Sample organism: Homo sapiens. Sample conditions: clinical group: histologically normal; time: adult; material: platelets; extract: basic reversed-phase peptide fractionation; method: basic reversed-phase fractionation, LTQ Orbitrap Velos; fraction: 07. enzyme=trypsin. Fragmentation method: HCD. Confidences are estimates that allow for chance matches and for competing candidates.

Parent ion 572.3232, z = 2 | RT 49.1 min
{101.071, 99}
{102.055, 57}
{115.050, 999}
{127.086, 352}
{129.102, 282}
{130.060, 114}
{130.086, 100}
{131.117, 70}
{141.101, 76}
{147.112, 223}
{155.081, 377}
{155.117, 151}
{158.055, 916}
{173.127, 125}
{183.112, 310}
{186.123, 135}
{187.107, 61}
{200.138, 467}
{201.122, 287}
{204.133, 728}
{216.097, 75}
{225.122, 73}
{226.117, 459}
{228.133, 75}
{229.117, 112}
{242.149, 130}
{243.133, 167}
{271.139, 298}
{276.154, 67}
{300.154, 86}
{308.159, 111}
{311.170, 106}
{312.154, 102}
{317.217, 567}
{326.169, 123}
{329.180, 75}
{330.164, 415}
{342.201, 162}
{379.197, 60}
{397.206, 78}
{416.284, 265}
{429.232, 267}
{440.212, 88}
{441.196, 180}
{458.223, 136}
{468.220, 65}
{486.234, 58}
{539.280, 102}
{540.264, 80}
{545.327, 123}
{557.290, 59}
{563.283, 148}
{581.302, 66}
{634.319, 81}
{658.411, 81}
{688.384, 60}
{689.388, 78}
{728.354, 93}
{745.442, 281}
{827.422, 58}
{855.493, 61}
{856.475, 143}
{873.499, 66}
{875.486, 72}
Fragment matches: 147.112 y_1 +K | 204.133 y_2 +G | 317.217 y_3 +I | 416.284 y_4 +V | 545.327 y_5 +E | 658.411 y_6 +L | 745.442 y_7 +S | 873.499 y_8 +Q | 158.055 b_1 +[Carbamyl]-N | 271.139 b_2 +I | 728.354 b_6 | 827.422 b_7 +V | 129.102 y_1-H2O | 130.086 y_1-NH3 | 186.123 y_2-H2O | 187.107 y_2-NH3 | 855.493 y_8-H2O | 856.475 y_8-NH3 | 468.220 b_4-H2O | 581.302 b_5-H2O | 130.060 a_1 | 311.170 internal IQS-H2O | 312.154 internal SLE-H2O | 329.180 internal IQS | 330.164 internal SLE | 342.201 internal LEV | 429.232 internal SLEV | 458.223 internal QSLE | 101.071 imm Q | 102.055 imm E
Top hit: [Carbamyl]-NIQSLEVIGK
Probability correct: 99%
Molecular formula: C49H86N14O17
Calculated mass: 1142.6295 Da
Backbone bonds with an ion: 9 of 9
From protein: Platelet basic protein (PPBP, P02775)
Residues: 76-85
Protein's organism: Homo sapiens
Neutral mass: 1142.632 Da